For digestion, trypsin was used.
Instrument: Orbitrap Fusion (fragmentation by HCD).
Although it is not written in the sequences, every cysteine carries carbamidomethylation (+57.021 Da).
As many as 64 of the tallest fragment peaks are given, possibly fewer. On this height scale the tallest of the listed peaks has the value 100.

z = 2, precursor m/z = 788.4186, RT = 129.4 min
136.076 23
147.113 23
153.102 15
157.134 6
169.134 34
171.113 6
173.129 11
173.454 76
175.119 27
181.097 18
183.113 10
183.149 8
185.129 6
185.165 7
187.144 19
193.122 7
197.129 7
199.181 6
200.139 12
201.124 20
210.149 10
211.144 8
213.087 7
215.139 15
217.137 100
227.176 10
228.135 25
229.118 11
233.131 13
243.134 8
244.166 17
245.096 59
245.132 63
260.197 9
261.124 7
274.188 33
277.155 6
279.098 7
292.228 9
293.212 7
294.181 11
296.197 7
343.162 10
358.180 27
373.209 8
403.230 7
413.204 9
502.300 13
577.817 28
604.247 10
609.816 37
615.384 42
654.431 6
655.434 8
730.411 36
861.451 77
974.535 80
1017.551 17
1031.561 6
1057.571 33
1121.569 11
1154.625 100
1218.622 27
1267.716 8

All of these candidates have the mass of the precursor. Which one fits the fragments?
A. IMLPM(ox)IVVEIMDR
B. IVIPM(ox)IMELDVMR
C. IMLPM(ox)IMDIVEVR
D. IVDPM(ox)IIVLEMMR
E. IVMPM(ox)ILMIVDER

The peptide is IMLPM(ox)IMDIVEVR (C).

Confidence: 99%
What each peak is:
- 175.119: y1
- 217.137: a2
- 245.132: b2
- 274.188: y2
- 358.180: internal LPM(ox)
- 403.230: y3
- 502.300: y4
- 577.817: y10-64^2+
- 604.247: internal PM(ox)IMD
- 609.816: y10^2+
- 615.384: y5
- 730.411: y6
- 861.451: y7
- 974.535: y8
- 1057.571: y9-64
- 1121.569: y9
- 1154.625: y10-64
- 1218.622: y10
- 1267.716: y11-64